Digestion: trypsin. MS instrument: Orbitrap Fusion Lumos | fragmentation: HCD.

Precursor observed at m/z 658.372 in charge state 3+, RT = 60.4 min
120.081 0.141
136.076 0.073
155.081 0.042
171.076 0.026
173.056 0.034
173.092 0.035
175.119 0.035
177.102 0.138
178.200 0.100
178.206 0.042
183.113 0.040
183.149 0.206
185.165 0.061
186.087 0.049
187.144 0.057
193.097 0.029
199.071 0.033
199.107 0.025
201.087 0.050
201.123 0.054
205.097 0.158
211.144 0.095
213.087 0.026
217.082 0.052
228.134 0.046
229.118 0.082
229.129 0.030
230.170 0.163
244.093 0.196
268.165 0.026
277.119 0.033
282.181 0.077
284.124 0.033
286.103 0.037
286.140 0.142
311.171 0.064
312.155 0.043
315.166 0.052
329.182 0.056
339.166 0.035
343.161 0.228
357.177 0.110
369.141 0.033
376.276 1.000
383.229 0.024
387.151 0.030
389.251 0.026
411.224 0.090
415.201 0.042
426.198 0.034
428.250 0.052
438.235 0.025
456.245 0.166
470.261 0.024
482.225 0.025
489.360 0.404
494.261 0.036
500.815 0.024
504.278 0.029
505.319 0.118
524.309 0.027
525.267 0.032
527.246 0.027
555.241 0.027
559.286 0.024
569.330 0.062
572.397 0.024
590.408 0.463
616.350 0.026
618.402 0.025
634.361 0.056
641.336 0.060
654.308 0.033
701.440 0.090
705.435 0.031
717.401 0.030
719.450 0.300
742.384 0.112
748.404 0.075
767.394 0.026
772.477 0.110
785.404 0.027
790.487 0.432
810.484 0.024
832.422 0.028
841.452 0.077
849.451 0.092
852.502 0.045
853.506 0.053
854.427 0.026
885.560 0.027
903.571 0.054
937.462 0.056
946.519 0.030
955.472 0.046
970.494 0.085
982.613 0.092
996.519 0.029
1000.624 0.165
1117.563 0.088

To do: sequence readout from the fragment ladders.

Precursor m/z 658.372 at 3+ works out to 1972.094 Da neutral mass.

y series read C-terminus first; origin at water plus a proton (19.018):
y1 376.276: +357.258 = K(+229.16)
y2 489.360: +113.084 = L/I
y3 590.408: +101.048 = T
y4 719.450: +129.042 = E
y5 790.487: +71.037 = A
y6 903.571: +113.084 = L/I
y7 1000.624: +97.053 = P
Beyond the last y ion, up to the whole peptide (MH+): 972.48 = an unread stretch

b series, N-terminal residue first, counted from a proton (1.007):
b2 229.118: +228.111 = tentatively D + L/I, or E + V, or M + P, order unknown
b3 286.140: +57.022 = G
b4 357.177: +71.037 = A
b5 456.245: +99.068 = V
b6 569.330: +113.085 = L/I
b8 785.404: +216.074 = tentatively D + T, or E + S, order unknown

Joining the ladders at b 785.404 and y 1000.624: 188.08 = tentatively G + M, or S + T, order unknown

Together the steps give [228.111 Da]GAVL[216.074 Da][188.08 Da]PLAETLK(+229.16), with each open stretch written as its mass. Each L may be isoleucine.

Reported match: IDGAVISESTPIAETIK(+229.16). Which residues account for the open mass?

228.111 = ID (calculated 228.111)
216.074 = SE (calculated 216.075)
188.08 = ST (calculated 188.080)
Whole peptide: calculated 1972.093 Da, measured 1972.094.

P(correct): 0.99
Peak identities: 173.056: internal DG; 173.092: internal AE-CO; 183.149: internal PI-CO; 199.071: internal SE-H2O; 199.107: internal TP; 201.087: internal AE; 201.123: a(2); 211.144: internal PI; 217.082: internal SE; 228.134: internal GAV; 229.118: b(2); 230.170: intact tag; 244.093: internal DGA; 282.181: internal PIA; 286.140: b(3); 329.182: a(4); 339.166: b(4)-H2O; 343.161: internal DGAV; 357.177: b(4); 376.276: y(1); 383.229: internal TPIA; 411.224: internal PIAE; 428.250: a(5); 438.235: b(5)-H2O; 456.245: b(5); 489.360: y(2); 500.815: y(7)^2+; 569.330: b(6); 572.397: y(3)-H2O; 590.408: y(3); 701.440: y(4)-H2O; 719.450: y(4); 767.394: b(8)-H2O; 772.477: y(5)-H2O; 785.404: b(8); 790.487: y(5); 854.427: b(9)-H2O; 885.560: y(6)-H2O; 903.571: y(6); 955.472: b(10)-H2O; 982.613: y(7)-H2O; 1000.624: y(7)